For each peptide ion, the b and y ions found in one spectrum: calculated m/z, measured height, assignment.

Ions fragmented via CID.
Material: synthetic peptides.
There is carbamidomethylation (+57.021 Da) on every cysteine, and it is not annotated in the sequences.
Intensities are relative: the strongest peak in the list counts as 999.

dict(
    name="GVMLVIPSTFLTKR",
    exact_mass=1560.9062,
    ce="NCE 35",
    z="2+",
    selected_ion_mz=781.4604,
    peakList=[(288.138,56,"b3"),(303.214,3,"y2"),(401.222,126,"b4"),(404.262,10,"y3"),(426.751,2,"y7++"),(475.277,25,"y8++"),(500.290,217,"b5"),(517.346,8,"y4"),(531.819,37,"y9++"),(581.353,28,"y10++"),(613.374,129,"b6"),(637.895,53,"y11++"),(664.414,13,"y5"),(694.405,5,"b13++"),(703.415,82,"y12++"),(710.427,7,"b7"),(752.950,29,"y13++"),(765.462,16,"y6"),(797.459,1,"b8"),(852.494,26,"y7"),(898.507,4,"b9"),(949.547,999,"y8"),(1045.575,10,"b10"),(1062.631,407,"y9"),(1158.659,5,"b11"),(1161.699,136,"y10"),(1259.707,2,"b12"),(1274.783,18,"y11"),(1387.802,4,"b13"),(1405.824,5,"y12")]
)

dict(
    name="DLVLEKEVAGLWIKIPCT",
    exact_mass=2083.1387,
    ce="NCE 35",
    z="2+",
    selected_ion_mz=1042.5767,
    peakList=[(328.187,38,"b3"),(377.149,717,"y3"),(441.271,26,"b4"),(490.233,123,"y4"),(499.282,11,"b9++"),(544.302,2,"y9++"),(570.313,73,"b5"),(584.335,11,"b11++"),(618.328,230,"y5"),(677.374,29,"b12++"),(698.408,39,"b6"),(731.412,109,"y6"),(733.916,19,"b13++"),(757.924,43,"y13++"),(797.964,24,"b14++"),(822.445,21,"y14++"),(827.451,96,"b7"),(854.506,308,"b15++"),(878.987,29,"y15++"),(903.032,97,"b16++"),(917.491,231,"y7"),(926.519,159,"b8"),(928.521,40,"y16++"),(983.048,144,"b17++"),(985.063,121,"y17++"),(997.556,187,"b9"),(1030.575,25,"y8"),(1054.578,23,"b10"),(1087.597,130,"y9"),(1158.634,119,"y10"),(1167.662,243,"b11"),(1257.702,57,"y11"),(1353.741,134,"b12"),(1386.745,71,"y12"),(1466.825,270,"b13"),(1514.840,38,"y13"),(1594.920,161,"b14"),(1643.883,19,"y14"),(1708.004,999,"b15"),(1756.967,8,"y15"),(1856.035,1,"y16")]
)

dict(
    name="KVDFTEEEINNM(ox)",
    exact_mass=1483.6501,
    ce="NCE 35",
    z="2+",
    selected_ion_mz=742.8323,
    peakList=[(228.171,17,"b2"),(280.096,152,"y2"),(343.198,75,"b3"),(394.139,396,"y3"),(490.266,224,"b4"),(507.223,241,"y4"),(591.314,149,"b5"),(603.288,15,"b10++"),(636.266,211,"y5"),(660.309,242,"b11++"),(720.356,457,"b6"),(765.308,176,"y6"),(849.399,371,"b7"),(894.351,117,"y7"),(978.441,483,"b8"),(995.399,209,"y8"),(1091.526,999,"b9"),(1142.467,95,"y9"),(1205.568,370,"b10"),(1257.494,84,"y10"),(1319.611,238,"b11")]
)

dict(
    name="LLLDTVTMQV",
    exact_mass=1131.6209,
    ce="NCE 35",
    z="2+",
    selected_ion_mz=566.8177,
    peakList=[(227.175,106,"b2"),(246.145,213,"y2"),(340.259,70,"b3"),(377.185,164,"y3"),(455.286,156,"b4"),(478.233,861,"y4"),(556.334,194,"b5"),(577.301,138,"y5"),(655.403,999,"b6"),(678.349,79,"y6"),(756.450,149,"b7"),(793.376,84,"y7"),(887.491,205,"b8"),(906.460,71,"y8"),(1015.549,288,"b9"),(1019.544,13,"y9")]
)

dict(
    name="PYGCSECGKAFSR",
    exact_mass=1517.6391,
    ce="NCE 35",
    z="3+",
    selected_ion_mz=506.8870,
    peakList=[(175.119,11,"y1"),(205.113,9,"y3++"),(261.123,55,"b2"),(262.151,18,"y2"),(304.679,6,"y5++"),(318.145,18,"b3"),(333.190,8,"y6++"),(409.219,28,"y3"),(413.205,80,"y7++"),(478.175,71,"b4"),(480.257,82,"y4"),(521.243,66,"y9++"),(555.721,4,"b10++"),(565.208,6,"b5"),(601.258,71,"y10++"),(608.352,11,"y5"),(629.255,8,"b11++"),(629.769,999,"y11++"),(665.373,29,"y6"),(672.771,5,"b12++"),(694.250,16,"b6"),(711.300,479,"y12++"),(825.404,17,"y7"),(854.281,4,"b7"),(911.302,2,"b8"),(954.446,4,"y8"),(1039.397,2,"b9"),(1041.478,6,"y9"),(1201.509,1,"y10"),(1257.503,1,"b11"),(1258.530,1,"y11")]
)